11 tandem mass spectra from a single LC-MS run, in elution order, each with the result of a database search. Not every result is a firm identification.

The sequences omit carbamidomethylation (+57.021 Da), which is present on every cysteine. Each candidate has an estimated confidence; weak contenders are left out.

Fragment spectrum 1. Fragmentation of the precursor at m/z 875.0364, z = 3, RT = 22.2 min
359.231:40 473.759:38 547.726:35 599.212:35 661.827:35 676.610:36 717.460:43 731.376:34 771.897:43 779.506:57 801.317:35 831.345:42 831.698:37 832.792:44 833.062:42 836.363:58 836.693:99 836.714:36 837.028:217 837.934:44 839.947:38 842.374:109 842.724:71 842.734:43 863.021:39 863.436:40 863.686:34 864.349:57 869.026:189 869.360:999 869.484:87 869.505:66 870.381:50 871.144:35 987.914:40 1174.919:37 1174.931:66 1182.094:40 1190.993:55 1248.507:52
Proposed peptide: QNGSNDSDRYS(+79.97)DNEEDSKIELK [20%]; or QNGSNDS(+79.97)DRYSDNEEDSKIELK [20%]; or QNGSNDSDRY(+79.97)SDNEEDSKIELK [10%]
Labelled peaks, taking the likeliest candidate:
869.36: parent-NH3^3+
869.03: parent-H2O^3+
842.37: parent-H3PO4^3+
1190.99: y20^2+
717.46: y6
359.23: y6^2+
599.21: b6-NH3

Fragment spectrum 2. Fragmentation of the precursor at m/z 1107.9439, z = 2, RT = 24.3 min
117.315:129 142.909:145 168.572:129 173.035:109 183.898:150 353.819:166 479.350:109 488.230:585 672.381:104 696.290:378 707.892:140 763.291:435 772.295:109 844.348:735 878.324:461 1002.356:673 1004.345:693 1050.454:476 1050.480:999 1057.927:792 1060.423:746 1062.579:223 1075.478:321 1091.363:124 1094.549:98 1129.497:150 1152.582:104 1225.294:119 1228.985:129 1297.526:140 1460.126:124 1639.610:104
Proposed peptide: ETCVSGEDPTQGADLS(+79.97)PDEK [60%]
Labelled peaks:
488.23: y4
878.32: b8
763.29: b7

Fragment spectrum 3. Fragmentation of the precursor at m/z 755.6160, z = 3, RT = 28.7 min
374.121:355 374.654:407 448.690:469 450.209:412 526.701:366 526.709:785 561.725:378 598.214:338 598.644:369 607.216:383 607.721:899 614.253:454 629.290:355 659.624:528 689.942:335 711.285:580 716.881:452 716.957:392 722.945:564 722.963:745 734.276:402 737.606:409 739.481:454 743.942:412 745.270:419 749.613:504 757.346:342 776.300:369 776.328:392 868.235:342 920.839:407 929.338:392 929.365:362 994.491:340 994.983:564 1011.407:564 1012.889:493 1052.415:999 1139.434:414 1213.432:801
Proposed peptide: TNREDCFESESEDEFY(+79.97)K [30%]; or TNREDCFESES(+79.97)EDEFYK [25%]
Labelled peaks, taking the likeliest candidate:
1052.42: b8
1213.43: y9
526.71: b8^2+
722.96: parent-H3PO4^3+
749.61: parent-H2O^3+
745.27: y11^2+
1139.43: b9
734.28: b12-NH3^2+
929.34: b15-H2O^2+
607.22: y9^2+
776.30: b6
374.12: internal EDE
598.21: y9-H2O^2+

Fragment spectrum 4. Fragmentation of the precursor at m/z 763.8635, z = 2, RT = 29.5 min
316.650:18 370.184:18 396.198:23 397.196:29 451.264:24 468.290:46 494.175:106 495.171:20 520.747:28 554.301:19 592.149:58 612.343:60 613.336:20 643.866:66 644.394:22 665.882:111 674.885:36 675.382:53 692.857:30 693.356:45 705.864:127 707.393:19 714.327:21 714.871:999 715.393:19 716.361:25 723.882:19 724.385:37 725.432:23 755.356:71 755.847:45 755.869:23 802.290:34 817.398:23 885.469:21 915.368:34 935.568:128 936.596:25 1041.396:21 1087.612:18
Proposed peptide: RS(+79.97)TS(+79.97)PIIGSPPVR [70%]; or RST(+79.97)S(+79.97)PIIGSPPVR [15%]
Species: Homo sapiens
Labelled peaks, taking the likeliest candidate:
714.87: parent-H3PO4^2+
935.57: y9
494.18: b4-H3PO4
612.34: y6
592.15: b4
468.29: y4
802.29: b6
915.37: b7
451.26: y4-NH3
725.43: y7
817.40: b7-H3PO4

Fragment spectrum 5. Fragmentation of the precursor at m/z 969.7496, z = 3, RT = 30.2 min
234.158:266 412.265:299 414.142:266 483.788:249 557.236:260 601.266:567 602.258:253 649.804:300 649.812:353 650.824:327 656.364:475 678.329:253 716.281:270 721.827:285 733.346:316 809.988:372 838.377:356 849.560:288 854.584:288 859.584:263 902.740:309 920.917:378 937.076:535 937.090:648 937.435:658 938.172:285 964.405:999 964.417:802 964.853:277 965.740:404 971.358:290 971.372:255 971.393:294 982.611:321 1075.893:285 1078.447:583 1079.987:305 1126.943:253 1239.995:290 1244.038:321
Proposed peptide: NKQDDDLNCEPLS(+79.97)PHNIT(+79.97)PEPVSK [90%]
Mass error: +2.6 ppm | Species: Homo sapiens
Labelled peaks:
937.09: parent-H3PO4^3+
601.27: b5
656.36: y6
838.38: y14^2+
649.81: y11^2+
721.83: b12^2+
716.28: b6

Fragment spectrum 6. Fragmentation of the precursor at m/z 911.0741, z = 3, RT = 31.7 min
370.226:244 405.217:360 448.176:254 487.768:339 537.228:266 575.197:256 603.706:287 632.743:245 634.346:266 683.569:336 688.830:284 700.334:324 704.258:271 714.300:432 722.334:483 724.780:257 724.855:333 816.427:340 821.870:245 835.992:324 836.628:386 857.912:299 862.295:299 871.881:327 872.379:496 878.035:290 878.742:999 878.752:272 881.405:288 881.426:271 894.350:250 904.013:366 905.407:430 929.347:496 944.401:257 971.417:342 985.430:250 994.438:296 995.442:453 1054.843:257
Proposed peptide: SDISERPSVDDIESETGS(+79.97)TGALETR [45%]; or SDISERPSVDDIESETGST(+79.97)GALETR [35%]; or SDISERPSVDDIESETGSTGALET(+79.97)R [5%]
Species: Homo sapiens
Labelled peaks, taking the likeliest candidate:
872.38: b16-NH3^2+
722.33: b13^2+
905.41: parent-NH3^3+
405.22: y3
971.42: y9
816.43: y8-H3PO4
871.88: b16-H2O^2+
994.44: b19-H3PO4^2+
881.41: y17-H3PO4^2+
821.87: b15-NH3^2+

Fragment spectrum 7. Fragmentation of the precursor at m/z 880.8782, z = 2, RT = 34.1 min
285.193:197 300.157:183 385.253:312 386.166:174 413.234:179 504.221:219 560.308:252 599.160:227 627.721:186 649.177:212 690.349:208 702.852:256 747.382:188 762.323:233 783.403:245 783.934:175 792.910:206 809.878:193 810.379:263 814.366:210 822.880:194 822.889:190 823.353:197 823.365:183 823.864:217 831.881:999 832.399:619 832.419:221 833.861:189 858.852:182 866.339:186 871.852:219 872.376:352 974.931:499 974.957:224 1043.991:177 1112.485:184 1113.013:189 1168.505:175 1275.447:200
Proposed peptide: DCRS(+79.97)PGLLDTT(+79.97)PIR [50%]; or DCRS(+79.97)PGLLDT(+79.97)TPIR [35%]
Species: Homo sapiens
Labelled peaks, taking the likeliest candidate:
831.88: parent-H3PO4^2+
872.38: parent-NH3^2+
385.25: y3
599.16: b4
823.86: y13^2+ 13C
814.37: y13-H2O^2+
866.34: b7
823.37: y13^2+

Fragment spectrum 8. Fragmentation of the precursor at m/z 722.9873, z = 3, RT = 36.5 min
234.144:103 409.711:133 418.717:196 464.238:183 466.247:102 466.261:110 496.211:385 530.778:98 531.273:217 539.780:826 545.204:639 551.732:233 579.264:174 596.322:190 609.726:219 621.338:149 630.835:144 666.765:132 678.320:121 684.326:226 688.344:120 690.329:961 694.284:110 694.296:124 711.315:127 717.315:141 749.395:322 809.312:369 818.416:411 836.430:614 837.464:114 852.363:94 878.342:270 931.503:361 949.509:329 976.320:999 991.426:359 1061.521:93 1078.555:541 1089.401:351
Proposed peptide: QLHLEGASLELS(+79.97)DDDTESK [99%]
Mass error: +1.6 ppm | Species: Homo sapiens
Labelled peaks:
976.32: y8
690.33: parent-H3PO4^3+
539.78: b10^2+
545.20: y9^2+
836.43: b8
1078.56: b10
818.42: b8-H2O
496.21: y9-H3PO4^2+
809.31: y7
931.50: b9-H2O
991.43: y9-H3PO4
1089.40: y9
949.51: b9
749.40: b7
878.34: y8-H3PO4
609.73: y10^2+
531.27: b10-NH3^2+
418.72: b8^2+
596.32: b11^2+
464.24: y4
579.26: y5
621.34: b5
630.84: b12-H3PO4^2+
717.32: parent-NH3^3+
409.71: b8-H2O^2+
688.34: b13-H3PO4^2+
694.28: y6
234.14: y2
530.78: b10-H2O^2+
852.36: b15^2+
1061.52: b10-NH3

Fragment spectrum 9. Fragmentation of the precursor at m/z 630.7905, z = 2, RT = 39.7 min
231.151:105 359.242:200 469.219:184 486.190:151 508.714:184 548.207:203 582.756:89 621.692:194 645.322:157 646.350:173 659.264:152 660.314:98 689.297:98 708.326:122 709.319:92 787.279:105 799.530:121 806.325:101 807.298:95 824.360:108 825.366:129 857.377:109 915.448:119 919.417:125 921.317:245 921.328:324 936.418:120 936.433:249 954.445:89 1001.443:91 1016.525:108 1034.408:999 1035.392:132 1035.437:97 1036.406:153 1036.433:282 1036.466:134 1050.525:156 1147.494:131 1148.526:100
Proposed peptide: LLLDDS(+79.97)FETK [75%]; or LLLDDSFET(+79.97)K [25%]
Species: Homo sapiens
Labelled peaks, taking the likeliest candidate:
1034.41: y8
921.33: y7
936.43: y8-H3PO4
1147.49: y9
708.33: y6-H3PO4
915.45: b8-H3PO4

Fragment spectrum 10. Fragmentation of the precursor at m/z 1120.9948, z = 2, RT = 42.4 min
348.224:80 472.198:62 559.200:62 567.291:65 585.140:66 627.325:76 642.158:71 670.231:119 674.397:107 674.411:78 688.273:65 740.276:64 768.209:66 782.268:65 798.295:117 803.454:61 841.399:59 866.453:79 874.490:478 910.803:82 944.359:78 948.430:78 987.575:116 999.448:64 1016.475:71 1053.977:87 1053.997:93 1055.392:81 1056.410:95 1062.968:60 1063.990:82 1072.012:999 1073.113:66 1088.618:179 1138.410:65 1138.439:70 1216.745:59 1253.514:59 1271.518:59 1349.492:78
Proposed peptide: (+42.01)-S(+79.97)GEDEQQEQTIAEDLVVTK [90%]
Mass error: +0.8 ppm | Species: Homo sapiens
Labelled peaks:
1072.01: parent-H3PO4^2+
874.49: y8
1088.62: y10
670.23: b6-H3PO4
798.30: b7-H3PO4
987.58: y9
1055.39: b9-H3PO4
674.41: y6
1349.49: b11-H2O
768.21: b6
803.45: y7

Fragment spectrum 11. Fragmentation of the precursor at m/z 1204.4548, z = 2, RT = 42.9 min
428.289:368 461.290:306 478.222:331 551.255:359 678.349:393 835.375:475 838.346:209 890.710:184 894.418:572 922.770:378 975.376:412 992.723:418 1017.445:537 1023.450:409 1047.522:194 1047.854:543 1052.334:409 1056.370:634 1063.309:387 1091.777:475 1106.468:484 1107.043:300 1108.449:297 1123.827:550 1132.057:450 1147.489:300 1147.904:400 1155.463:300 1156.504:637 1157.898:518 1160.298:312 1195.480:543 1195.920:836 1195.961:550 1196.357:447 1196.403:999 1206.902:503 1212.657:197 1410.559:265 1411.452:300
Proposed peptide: LSLFSDGDSS(+79.97)ES(+79.97)EDTLSSSER [45%]; or LSLFSDGDS(+79.97)S(+79.97)ESEDTLSSSER [20%]; or LSLFSDGDS(+79.97)SES(+79.97)EDTLSSSER [15%]
Labelled peaks, taking the likeliest candidate:
1195.92: parent-NH3^2+
894.42: y8
1047.85: y18^2+
835.38: b8
1023.45: y9
1147.90: y20^2+
678.35: y6
478.22: y4
1155.46: parent-H3PO4^2+

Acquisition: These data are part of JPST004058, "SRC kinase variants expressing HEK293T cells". The biological source of the sample is Homo sapiens. Sample conditions: strain: HEK293T; material: cell lysate; extract: TiO2 phosphopeptide enrichment; genotype: GFP only (control). Proteolysis: trypsin.